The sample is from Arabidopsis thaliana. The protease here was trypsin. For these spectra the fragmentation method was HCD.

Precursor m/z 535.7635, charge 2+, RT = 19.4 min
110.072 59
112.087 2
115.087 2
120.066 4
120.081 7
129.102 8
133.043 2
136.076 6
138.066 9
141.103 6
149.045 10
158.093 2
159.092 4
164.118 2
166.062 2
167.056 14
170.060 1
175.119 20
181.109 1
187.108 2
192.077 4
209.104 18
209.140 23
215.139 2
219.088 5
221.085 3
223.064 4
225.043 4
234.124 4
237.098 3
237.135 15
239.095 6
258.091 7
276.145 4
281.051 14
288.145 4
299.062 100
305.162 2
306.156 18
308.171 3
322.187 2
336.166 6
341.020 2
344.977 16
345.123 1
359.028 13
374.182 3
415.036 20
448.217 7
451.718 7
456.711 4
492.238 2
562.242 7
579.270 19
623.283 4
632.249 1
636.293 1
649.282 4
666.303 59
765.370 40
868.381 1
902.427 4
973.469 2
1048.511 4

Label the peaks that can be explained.
m/z 110.072: H immonium
m/z 666.303: y5
m/z 765.370: y6
m/z 209.140: int HV-CO
m/z 175.119: y1
m/z 579.270: y4
m/z 306.156: b3
m/z 209.104: int AH
m/z 237.135: int HV
m/z 562.242: y4-NH3
m/z 451.718: y7(2+)
m/z 120.081: F immonium
m/z 258.091: int PC[Carbamidomethyl]
m/z 141.103: a2
m/z 288.145: b3-H2O
m/z 649.282: y5-NH3
m/z 902.427: y7
m/z 308.171: int AHV
m/z 374.182: y6-H2O(2+)
m/z 305.162: y2-NH3
m/z 158.093: y1-NH3
m/z 973.469: y8
m/z 133.043: C(cam) immonium
m/z 112.087: R-NH3 immonium
m/z 187.108: int VS
m/z 322.187: y2
m/z 181.109: int AH-CO
m/z 345.123: int SPC[Carbamidomethyl]

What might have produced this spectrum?
PAHVSPC[Carbamidomethyl]FR
Conf.: 99%